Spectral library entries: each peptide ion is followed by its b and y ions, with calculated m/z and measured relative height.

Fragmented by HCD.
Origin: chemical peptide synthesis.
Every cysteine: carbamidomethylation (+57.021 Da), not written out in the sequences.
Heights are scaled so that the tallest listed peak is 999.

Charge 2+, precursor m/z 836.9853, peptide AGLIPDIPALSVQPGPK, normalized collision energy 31
147.113 | 20 (y1) / 242.150 | 779 (b3) / 244.166 | 60 (y2) / 301.187 | 10 (y3) / 355.234 | 160 (b4) / 398.240 | 240 (y4) / 497.290 | 150 (y10++) / 526.298 | 70 (y5) /
553.832 | 50 (y11++) / 567.314 | 120 (b6) / 625.367 | 30 (y6) / 659.872 | 230 (y13++) / 680.398 | 70 (b7) / 712.399 | 130 (y7) / 716.414 | 30 (y14++) / 825.483 | 70 (y8) /
896.520 | 50 (y9) / 993.573 | 999 (y10) / 1106.657 | 80 (y11) / 1221.684 | 60 (y12) / 1318.737 | 899 (y13)

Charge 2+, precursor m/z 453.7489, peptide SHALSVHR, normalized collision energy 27
175.119 | 110 (y1) / 225.098 | 709 (b2) / 296.135 | 290 (b3) / 312.178 | 30 (y2) / 409.219 | 60 (b4) / 410.233 | 260 (y7++) / 411.246 | 30 (y3) / 496.251 | 20 (b5) /
498.278 | 200 (y4) / 611.362 | 340 (y5) / 682.399 | 999 (y6) / 732.379 | 20 (b7)

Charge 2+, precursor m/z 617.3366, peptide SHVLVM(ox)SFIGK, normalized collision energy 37
147.113 | 110 (y1) / 204.134 | 250 (y2) / 225.098 | 999 (b2) / 317.218 | 120 (y3) / 324.167 | 420 (b3) / 342.181 | 30 (b6++) / 437.251 | 130 (b4) / 464.287 | 50 (y4) /
536.319 | 100 (b5) / 551.319 | 50 (y5) / 683.354 | 40 (b6) / 698.354 | 40 (y6) / 770.387 | 40 (b7) / 797.423 | 50 (y7) / 910.507 | 80 (y8) / 917.455 | 20 (b8) /
1009.575 | 60 (y9)

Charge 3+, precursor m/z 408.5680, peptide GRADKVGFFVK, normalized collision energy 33
147.113 | 669 (y1) / 197.128 | 50 (y3++) / 214.130 | 130 (b2) / 246.181 | 390 (y2) / 264.648 | 20 (b5++) / 270.663 | 20 (y4++) / 285.167 | 60 (b3) / 314.182 | 270 (b6++) /
342.693 | 70 (b7++) / 393.250 | 240 (y3) / 400.194 | 969 (b4) / 416.227 | 140 (b8++) / 489.761 | 60 (b9++) / 528.289 | 999 (b5) / 539.296 | 30 (b10++) / 540.318 | 80 (y4) /
597.340 | 519 (y5) / 627.357 | 110 (b6) / 684.379 | 70 (b7) / 696.408 | 70 (y6) / 831.447 | 100 (b8)

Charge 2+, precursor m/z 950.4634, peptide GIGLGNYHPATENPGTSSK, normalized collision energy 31
147.113 | 50 (y1) / 171.113 | 40 (b2) / 228.134 | 130 (b3) / 234.145 | 110 (y2) / 321.177 | 170 (y3) / 341.218 | 20 (b4) / 422.225 | 80 (y4) / 479.246 | 40 (y5) /
512.283 | 20 (b6) / 544.765 | 20 (y11++) / 576.299 | 599 (y6) / 613.294 | 50 (y12++) / 675.346 | 60 (b7) / 690.342 | 160 (y7) / 751.847 | 30 (y14++) / 780.358 | 90 (y15++) /
812.405 | 490 (b8) / 819.384 | 50 (y8) / 836.900 | 60 (y16++) / 865.411 | 230 (y17++) / 909.458 | 20 (b9) / 920.432 | 100 (y9) / 921.953 | 20 (y18++) / 980.495 | 40 (b10) /
991.469 | 90 (y10) / 1081.542 | 30 (b11) / 1088.522 | 999 (y11) / 1210.585 | 80 (b12) / 1225.581 | 230 (y12) / 1324.628 | 250 (b13) / 1388.644 | 70 (y13) / 1478.702 | 40 (b15) /
1502.687 | 20 (y14) / 1559.708 | 70 (y15) / 1579.750 | 20 (b16) / 1729.814 | 20 (y17)

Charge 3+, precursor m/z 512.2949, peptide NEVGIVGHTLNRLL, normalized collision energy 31
132.102 | 180 (y1) / 244.093 | 559 (b2) / 245.186 | 80 (y2) / 343.161 | 180 (b3) / 400.183 | 20 (b4) / 433.764 | 170 (y7++) / 462.275 | 230 (y8++) / 511.809 | 509 (y9++) /
515.330 | 80 (y4) / 568.351 | 80 (y10++) / 596.862 | 999 (y11++) / 628.414 | 150 (y5) / 646.396 | 649 (y12++) / 710.917 | 30 (y13++) / 729.462 | 290 (y6) / 866.521 | 100 (y7) /
923.542 | 260 (y8) / 1022.611 | 90 (y9)

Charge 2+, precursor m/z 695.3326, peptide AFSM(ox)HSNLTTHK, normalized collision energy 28
147.113 | 234 (y1) / 219.113 | 128 (b2) / 284.172 | 701 (y2) / 385.219 | 276 (y3) / 469.246 | 234 (y8++) / 486.267 | 255 (y4) / 542.764 | 446 (y9++) / 586.280 | 999 (y10++) /
590.239 | 223 (b5) / 622.280 | 521 (b11++) / 713.394 | 170 (y6) / 800.426 | 776 (y7) / 904.398 | 234 (b8) / 937.485 | 680 (y8)

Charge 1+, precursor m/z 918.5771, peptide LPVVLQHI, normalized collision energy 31
211.144 | 210 (b2) / 269.161 | 869 (y2) / 310.213 | 509 (b3) / 397.219 | 210 (y3) / 409.281 | 999 (b4) / 510.303 | 280 (y4) / 522.365 | 380 (b5) / 609.372 | 240 (y5) /
650.424 | 519 (b6) / 787.482 | 330 (b7) / 805.493 | 210 (y7)